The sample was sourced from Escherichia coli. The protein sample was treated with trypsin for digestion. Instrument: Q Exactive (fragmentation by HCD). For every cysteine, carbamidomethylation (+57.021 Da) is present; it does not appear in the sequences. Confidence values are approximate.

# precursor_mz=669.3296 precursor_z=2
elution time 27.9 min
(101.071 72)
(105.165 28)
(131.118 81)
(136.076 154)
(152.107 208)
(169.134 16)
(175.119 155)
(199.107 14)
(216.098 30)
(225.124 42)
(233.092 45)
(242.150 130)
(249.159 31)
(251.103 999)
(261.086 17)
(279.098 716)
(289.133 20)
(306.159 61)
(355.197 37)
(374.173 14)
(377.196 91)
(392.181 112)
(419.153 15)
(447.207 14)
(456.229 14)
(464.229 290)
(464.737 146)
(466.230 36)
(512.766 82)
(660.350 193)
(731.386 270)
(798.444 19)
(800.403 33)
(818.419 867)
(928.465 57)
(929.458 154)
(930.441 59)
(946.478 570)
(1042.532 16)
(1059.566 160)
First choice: DYLQSAK[Crotonyl]SAMR
Probability correct: 99%
PTMs: crotonylation on K7
Monoisotopic mass: 1336.6445 Da
Mass error: +0.1 ppm
Explained intensity: 89%
Bond coverage: 9 of 10
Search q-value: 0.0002
Protein's organism: Escherichia coli
Neutral mass: 1336.645 Da
Residues the ladder does not order: D1-Y2
Marked peaks:
(101.071 72) = Imm-Q
(105.165 28) = ?
(131.118 81) = ?
(136.076 154) = Imm-Y
(152.107 208) = ?
(169.134 16) = ?
(175.119 155) = y1
(199.107 14) = ?
(216.098 30) = int QS
(225.124 42) = ?
(233.092 45) = ?
(242.150 130) = int LQ
(249.159 31) = ?
(251.103 999) = a2
(261.086 17) = b2-H2O
(279.098 716) = b2
(289.133 20) = y2-NH3
(306.159 61) = y2
(355.197 37) = int SAK[Crotonyl]
(374.173 14) = b3-H2O
(377.196 91) = y3
(392.181 112) = b3
(419.153 15) = ?
(447.207 14) = y4-NH3
(456.229 14) = ?
(464.229 290) = y4
(464.737 146) = y8-H2O++
(466.230 36) = ?
(512.766 82) = ?
(660.350 193) = y5
(731.386 270) = y6
(798.444 19) = ?
(800.403 33) = y7-H2O
(818.419 867) = y7
(928.465 57) = y8-H2O
(929.458 154) = y8-NH3
(930.441 59) = ?
(946.478 570) = y8
(1042.532 16) = y9-NH3
(1059.566 160) = y9